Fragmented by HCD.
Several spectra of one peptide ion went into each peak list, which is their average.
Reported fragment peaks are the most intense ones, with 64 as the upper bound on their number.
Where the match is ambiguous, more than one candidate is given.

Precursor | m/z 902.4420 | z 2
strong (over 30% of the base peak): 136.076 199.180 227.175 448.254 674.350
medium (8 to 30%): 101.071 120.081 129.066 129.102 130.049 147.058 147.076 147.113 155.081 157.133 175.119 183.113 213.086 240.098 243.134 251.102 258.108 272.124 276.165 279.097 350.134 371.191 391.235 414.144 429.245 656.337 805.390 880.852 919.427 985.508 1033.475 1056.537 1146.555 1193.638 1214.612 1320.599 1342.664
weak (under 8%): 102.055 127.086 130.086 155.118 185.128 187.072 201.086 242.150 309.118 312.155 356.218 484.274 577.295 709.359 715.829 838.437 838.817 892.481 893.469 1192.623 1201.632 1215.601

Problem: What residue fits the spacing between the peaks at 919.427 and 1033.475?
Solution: Between the peaks lies a gap of 114.048, matching asparagine (N), for which the residue mass is 114.043.

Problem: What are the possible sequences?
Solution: ILEQC[Propionamide]LNNMPEGPFK
Assignment confidence: high

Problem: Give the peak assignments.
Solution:
674.350: y(6)
199.180: a(2)
448.254: y(4)
227.175: b(2)
1033.475: y(9)
1146.555: y(10)
120.081: imm(F)
129.102: y(1)-H2O
147.113: y(1)
805.390: y(7)
155.081: int. GP
391.235: y(3)
919.427: y(8)
101.071: imm(Q)
1320.599: y(11)
243.134: int. LE
258.108: int. EQ
371.191: int. LEQ
240.098: int. EQ-H2O
276.165: y(2)-H2O
656.337: y(6)-H2O
127.086: int. GP-CO
356.218: b(3)
484.274: b(4)
102.055: imm(E)
130.086: y(1)-NH3
187.072: int. EG
715.829: y(12)-H2O++
577.295: y(5)